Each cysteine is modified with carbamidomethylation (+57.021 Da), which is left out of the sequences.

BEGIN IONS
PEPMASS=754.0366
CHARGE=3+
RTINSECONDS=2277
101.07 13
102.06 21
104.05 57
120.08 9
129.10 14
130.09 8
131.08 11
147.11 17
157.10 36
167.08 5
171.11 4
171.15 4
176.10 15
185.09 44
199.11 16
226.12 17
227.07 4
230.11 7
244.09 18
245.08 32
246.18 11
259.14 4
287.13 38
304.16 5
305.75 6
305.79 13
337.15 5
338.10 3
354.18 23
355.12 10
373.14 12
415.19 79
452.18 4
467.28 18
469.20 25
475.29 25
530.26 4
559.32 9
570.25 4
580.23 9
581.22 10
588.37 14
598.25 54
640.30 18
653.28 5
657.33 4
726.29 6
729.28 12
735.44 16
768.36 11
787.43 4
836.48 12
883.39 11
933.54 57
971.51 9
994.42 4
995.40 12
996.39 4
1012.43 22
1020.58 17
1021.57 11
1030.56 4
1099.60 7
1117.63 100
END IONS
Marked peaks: {"y1 +K": 147.11, "y2 +V": 246.18, "y4 +TQ": 475.29, "y5 +L": 588.37, "y6 +F": 735.44, "y7 +T": 836.48, "y8 +P": 933.54, "y8^2": 467.28, "y9 +S": 1020.58, "y10 +P": 1117.63, "y10^2": 559.32, "b3 +GTQ": 287.13, "b4 +Q": 415.19, "b6 +PQ": 640.30, "b7 +Q": 768.36, "b8 +D": 883.39, "b9 +E": 1012.43, "y1-H2O": 129.10, "y1-NH3": 130.09, "b9-H2O": 994.42, "b9-NH3": 995.40, "a2": 131.08, "a3": 259.14, "int. PS-CO": 157.10, "int. PS-H2O": 167.08, "int. PT-CO": 171.11, "int. PS": 185.09, "int. PT": 199.11, "int. QP": 226.12, "int. DE-H2O": 227.07, "int. TQ": 230.11, "int. QD": 244.09, "int. DE": 245.08, "int. QQP": 354.18, "int. QDE-H2O": 355.12, "int. QDE": 373.14, "int. PQQD": 469.20, "int. PSPTF": 530.26, "int. PQQDE": 598.25, "int. PQQDEM": 729.28, "immonium Q": 101.07, "immonium E": 102.06, "immonium M": 104.05, "immonium F": 120.08}
Best match: GTQQPQQDEMPSPTFLTQVK
ID confidence: confident, 99%
Mods: none
Elemental formula: C97H154N26O34S
Precursor mass error: +1.7 ppm
Source protein: Apolipoprotein C-II (APOC2, P02655)
Organism: Homo sapiens
Cleavage: one end was not made by the enzyme
Stretches of unproven order: G1-Q3, P5-Q6, T17-Q18

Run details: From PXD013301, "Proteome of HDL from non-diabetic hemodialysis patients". Species of origin: Homo sapiens. Sample details: material: HDL from plasma; clinical group: healthy control (potential kidney donor). Digestion protease: trypsin. The instrument in this experiment was Q Exactive.